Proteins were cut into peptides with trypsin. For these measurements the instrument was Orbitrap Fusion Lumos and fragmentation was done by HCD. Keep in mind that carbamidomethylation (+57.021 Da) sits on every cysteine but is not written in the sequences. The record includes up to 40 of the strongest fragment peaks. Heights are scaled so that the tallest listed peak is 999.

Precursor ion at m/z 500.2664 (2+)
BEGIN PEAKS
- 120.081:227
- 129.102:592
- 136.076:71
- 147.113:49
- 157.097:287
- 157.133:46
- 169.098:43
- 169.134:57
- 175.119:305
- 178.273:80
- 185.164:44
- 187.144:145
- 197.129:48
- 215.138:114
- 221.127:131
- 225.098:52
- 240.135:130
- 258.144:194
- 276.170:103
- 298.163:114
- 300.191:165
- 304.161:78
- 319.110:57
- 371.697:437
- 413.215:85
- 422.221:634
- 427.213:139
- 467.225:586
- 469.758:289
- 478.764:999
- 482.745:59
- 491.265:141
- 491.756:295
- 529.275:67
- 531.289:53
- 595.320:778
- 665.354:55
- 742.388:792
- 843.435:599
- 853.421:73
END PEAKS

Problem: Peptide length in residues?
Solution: It has 7 residues.

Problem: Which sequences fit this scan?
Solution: (carb)-LTFKYER
Estimated probability: 0.85
Other candidates: none

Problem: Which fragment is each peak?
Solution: 120.081 (imm(F)), 129.102 (a1), 136.076 (imm(Y)), 157.097 (b1), 175.119 (y1), 240.135 (b2-H2O), 258.144 (b2), 276.170 (internal-FK), 298.163 (y4²⁺), 304.161 (y2), 371.697 (y5²⁺), 422.221 (y6²⁺), 467.225 (y3), 491.265 (precursor-H2O²⁺), 491.756 (precursor-NH3²⁺), 595.320 (y4), 742.388 (y5), 843.435 (y6)

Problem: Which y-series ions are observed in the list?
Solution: y1, y2, y3, y4, y5 and y6.